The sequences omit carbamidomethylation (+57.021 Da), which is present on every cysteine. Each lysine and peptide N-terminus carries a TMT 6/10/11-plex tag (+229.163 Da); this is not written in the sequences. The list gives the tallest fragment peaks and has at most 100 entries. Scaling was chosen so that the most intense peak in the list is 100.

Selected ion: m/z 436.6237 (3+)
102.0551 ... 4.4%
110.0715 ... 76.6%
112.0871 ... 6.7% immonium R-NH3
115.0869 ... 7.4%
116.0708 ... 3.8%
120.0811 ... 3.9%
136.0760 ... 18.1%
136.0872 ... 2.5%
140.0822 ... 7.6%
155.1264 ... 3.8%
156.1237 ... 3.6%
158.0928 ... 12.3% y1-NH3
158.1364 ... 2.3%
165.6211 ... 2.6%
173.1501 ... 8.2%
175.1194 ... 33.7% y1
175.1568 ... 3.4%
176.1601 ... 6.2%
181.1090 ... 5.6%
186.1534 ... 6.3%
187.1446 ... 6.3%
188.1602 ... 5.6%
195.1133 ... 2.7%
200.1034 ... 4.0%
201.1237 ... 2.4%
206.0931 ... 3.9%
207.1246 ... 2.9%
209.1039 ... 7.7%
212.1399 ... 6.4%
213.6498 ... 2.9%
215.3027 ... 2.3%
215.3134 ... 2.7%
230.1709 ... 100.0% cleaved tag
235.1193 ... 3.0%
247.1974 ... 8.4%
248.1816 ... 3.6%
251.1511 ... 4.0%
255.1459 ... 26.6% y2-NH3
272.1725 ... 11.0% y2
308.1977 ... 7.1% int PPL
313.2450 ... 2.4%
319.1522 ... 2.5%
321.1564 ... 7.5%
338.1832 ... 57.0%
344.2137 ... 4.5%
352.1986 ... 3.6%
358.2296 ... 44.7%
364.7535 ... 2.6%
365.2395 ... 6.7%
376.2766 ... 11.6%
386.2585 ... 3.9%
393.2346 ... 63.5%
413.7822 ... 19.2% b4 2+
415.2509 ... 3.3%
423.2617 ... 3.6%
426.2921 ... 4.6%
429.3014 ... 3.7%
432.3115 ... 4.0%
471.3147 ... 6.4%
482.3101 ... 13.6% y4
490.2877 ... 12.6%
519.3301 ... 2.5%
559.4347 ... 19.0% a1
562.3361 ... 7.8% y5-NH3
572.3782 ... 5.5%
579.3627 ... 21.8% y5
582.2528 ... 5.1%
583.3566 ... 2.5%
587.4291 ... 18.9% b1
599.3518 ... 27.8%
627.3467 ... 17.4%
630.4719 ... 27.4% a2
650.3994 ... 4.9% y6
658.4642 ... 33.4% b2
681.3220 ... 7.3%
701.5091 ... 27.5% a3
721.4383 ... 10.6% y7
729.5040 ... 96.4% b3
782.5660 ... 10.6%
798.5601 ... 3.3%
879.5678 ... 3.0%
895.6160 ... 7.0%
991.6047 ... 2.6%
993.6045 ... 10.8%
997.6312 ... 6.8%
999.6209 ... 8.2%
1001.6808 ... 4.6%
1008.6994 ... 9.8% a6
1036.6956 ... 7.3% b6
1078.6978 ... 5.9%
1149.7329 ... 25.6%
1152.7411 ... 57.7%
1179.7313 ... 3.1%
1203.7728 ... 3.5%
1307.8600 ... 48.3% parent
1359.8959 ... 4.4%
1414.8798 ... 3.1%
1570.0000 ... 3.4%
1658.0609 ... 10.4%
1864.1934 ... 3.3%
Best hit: KAAPPLPR
Chance of being right: 99%
Also possible: none
Modified residues: only the fixed ones | Precursor mass error: +0.1 ppm | Explained intensity: 44% | Backbone bonds with an ion: 6 of 7 | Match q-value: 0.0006 | Species: Homo sapiens | Measured neutral mass: 1306.849 Da | Order not shown by the fragments: P5-L6

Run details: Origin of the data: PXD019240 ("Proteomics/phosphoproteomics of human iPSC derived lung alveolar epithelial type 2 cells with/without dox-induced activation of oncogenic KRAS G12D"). Taxon: Homo sapiens. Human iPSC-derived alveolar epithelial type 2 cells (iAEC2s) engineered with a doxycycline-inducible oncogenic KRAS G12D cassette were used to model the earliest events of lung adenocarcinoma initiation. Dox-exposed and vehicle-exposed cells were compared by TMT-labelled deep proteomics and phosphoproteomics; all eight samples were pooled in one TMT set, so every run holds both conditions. Recorded for this sample: strain: iPSC line with NKX2-1 GFP and SFTPC tdTomato reporters; material: iPSC-derived alveolar epithelial type 2 cells; genotype: doxycycline-inducible KRAS G12D in AAVS1; extract: whole proteome; tmt mix: doxycycline vs vehicle. Cleaved with trypsin. These spectra were measured on Q Exactive HF-X. The software merged each recognised isotope cluster into one peak at charge 1.